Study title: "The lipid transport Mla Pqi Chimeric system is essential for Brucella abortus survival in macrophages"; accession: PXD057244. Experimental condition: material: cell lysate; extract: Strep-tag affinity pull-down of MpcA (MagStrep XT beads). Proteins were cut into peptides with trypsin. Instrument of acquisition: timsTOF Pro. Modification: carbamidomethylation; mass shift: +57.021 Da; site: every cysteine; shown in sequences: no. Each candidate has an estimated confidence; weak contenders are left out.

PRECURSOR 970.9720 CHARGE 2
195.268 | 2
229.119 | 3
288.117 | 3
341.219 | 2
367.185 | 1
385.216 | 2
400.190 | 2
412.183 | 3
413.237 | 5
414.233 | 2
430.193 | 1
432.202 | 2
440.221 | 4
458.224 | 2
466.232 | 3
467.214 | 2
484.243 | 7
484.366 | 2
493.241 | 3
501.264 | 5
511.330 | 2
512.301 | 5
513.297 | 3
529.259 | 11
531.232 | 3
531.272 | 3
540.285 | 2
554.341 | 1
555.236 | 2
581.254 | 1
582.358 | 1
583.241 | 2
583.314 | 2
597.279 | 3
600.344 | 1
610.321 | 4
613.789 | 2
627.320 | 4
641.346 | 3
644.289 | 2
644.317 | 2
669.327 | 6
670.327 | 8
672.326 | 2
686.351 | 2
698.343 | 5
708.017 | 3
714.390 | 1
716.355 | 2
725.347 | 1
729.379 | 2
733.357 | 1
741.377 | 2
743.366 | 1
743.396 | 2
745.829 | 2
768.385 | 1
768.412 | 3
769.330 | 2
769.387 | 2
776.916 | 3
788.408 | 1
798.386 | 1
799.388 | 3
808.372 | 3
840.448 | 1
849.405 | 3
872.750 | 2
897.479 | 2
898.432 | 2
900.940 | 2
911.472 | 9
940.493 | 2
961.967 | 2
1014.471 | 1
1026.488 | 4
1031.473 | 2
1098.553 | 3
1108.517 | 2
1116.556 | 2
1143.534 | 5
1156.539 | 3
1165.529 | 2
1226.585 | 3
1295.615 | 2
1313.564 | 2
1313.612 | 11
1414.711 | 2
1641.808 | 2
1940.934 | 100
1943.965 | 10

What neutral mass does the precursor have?
Applying (m/z − 1.00728) × 2 yields 1939.929 Da.

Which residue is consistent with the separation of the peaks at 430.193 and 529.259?
Taking the difference yields 99.066, in agreement with valine (V), residue mass 99.068.

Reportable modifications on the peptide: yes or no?
No, none.

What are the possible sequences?
AATGEVVSAEDLGGGDVHTR
Assignment confidence: very high, 99%

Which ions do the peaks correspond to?
prec = 1940.934 | y13 = 1313.612 | b6 = 529.259 | y9 = 911.472 | a6 = 501.264 | b12 = 1143.534 | y4 = 512.301 | y10 = 1026.488 | y5 = 627.320 | b7-H2O = 610.321 | b5-H2O = 412.183 | int TGE = 288.117 | y17(2+) = 849.405 | y12 = 1226.585 | y13-H2O = 1295.615 | y7 = 741.377 | prec-H2O(2+) = 961.967 | y12(2+) = 613.789 | b5 = 430.193 | y8 = 798.386 | b9-H2O = 768.385

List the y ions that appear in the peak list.
y4, y5, y7, y8, y9, y10, y12, y13 and y17.

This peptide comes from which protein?
Carboxyl transferase family protein (BruAb1_0019, Q57FZ3), residues 221 to 240.

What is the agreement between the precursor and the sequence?
Since the calculated m/z is 970.9691, the error works out to +3.0 ppm.

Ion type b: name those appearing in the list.
b5, b6 and b12.